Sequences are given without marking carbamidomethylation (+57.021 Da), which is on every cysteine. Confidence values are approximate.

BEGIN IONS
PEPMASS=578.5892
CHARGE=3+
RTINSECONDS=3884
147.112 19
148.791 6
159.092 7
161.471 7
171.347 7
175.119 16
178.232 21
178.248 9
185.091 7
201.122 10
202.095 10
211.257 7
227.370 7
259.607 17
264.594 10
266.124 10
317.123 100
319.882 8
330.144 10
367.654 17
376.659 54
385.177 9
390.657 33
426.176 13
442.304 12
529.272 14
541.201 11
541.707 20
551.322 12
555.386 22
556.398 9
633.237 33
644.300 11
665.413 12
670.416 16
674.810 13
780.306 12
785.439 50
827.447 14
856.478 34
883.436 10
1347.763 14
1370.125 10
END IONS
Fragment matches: y1 (147.112), b2 (266.124), b3 2+ (202.095), b4 2+ (259.607), b5 (633.237), b5 2+ (317.123), b6 (780.306), b6 2+ (390.657), b7 2+ (426.176), b9 2+ (541.201), y4-H3PO4 (442.304), y5-H3PO4 (555.386), y6-H3PO4 (670.416), y7-H3PO4 (785.439), y8-H3PO4 (856.478), b3-H2O (385.177)
Suggested sequence: HQHDDFADDIS[+79.9663]LLK
Probability: 0.99
Modified residues: phosphorylation on S11
Formula: C72H109N20O28P
Calculated monoisotopic mass: 1732.7458 Da
Precursor error: -0.0 ppm
Backbone bonds with an ion: 8 of 13
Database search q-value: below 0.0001
Protein match: Beta-secretase 1 (Bace1, P56818)
Position in protein: 488-501
Neutral mass: 1732.746 Da
Order not shown by the fragments: H1-Q2, I10-L13

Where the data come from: The biological source of the sample is Mus musculus. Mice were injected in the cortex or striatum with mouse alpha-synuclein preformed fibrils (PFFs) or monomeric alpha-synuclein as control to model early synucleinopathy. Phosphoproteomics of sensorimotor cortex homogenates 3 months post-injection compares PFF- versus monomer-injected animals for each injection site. Conditions of this sample: strain: C57; material: sensorimotor cortex homogenate; treatment: alpha-synuclein preformed fibrils; time: 3 months post-injection; extract: phosphopeptide enrichment (PolyMAC). Proteins were cut into peptides with trypsin. Acquired on Orbitrap Fusion Lumos with HCD.